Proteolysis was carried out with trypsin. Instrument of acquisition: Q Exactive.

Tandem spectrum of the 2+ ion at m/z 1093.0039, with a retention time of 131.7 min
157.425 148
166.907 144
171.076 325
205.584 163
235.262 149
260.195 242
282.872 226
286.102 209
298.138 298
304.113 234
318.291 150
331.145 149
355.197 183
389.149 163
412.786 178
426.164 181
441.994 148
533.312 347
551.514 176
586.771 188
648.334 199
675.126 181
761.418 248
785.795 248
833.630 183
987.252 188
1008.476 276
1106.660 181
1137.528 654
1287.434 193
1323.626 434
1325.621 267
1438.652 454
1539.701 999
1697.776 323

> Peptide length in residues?
Length: 20 residues.

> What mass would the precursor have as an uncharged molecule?
2183.993 Da [(m/z − 1.00728) × 2].

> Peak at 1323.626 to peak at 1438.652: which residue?
The residue mass of aspartate (D) is 115.027, which matches the gap of 115.026.

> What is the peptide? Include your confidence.
1) LASTDSATDSVESC(cam)LDC(cam)LLK, near certain, 99%

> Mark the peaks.
260.195: y2
286.102: internal-STD-H2O
304.113: internal-STD
355.197: b4-H2O
389.149: internal-C(cam)LD
533.312: y4
648.334: y5
761.418: y6
1008.476: y8
1137.528: y9
1323.626: y11
1438.652: y12
1539.701: y13
1697.776: y15

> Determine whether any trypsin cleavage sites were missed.
Count: 0.

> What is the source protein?
Rap1 GTPase-GDP dissociation stimulator 1 (RAP1GDS1, A0A671UIR1), residues 13 to 32.

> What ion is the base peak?
m/z 1539.701 is y13: the last 13 residues (TDSVESCLDCLLK), charge 1+.

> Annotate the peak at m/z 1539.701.
m/z 1539.701 = y13; the last 13 residues (TDSVESCLDCLLK), charge 1+.